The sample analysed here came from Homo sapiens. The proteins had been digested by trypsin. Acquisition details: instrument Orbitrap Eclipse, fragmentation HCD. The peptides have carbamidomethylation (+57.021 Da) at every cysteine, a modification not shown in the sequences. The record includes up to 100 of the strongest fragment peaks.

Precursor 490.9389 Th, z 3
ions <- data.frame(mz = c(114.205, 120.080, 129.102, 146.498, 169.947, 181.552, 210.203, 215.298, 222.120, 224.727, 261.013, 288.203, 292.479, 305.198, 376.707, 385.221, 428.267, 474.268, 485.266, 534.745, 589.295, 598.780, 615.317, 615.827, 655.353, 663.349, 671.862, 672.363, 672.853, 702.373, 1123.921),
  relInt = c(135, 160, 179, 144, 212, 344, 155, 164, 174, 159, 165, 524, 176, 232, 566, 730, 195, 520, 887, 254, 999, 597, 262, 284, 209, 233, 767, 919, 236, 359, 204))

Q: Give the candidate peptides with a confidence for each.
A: KLRQQDLDGELR
Match confidence: high

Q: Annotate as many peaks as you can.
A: 288.203 [y2] | 376.707 [b6-NH3++] | 385.221 [b6++] | 474.268 [y4] | 485.266 [parent-NH3+++] | 589.295 [y5] | 615.317 [y10++] | 663.349 [y11-NH3++] | 671.862 [y11++] | 672.363 [y11++ isotope] | 702.373 [y6]

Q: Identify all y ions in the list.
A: y2, y4, y5, y6, y10 and y11.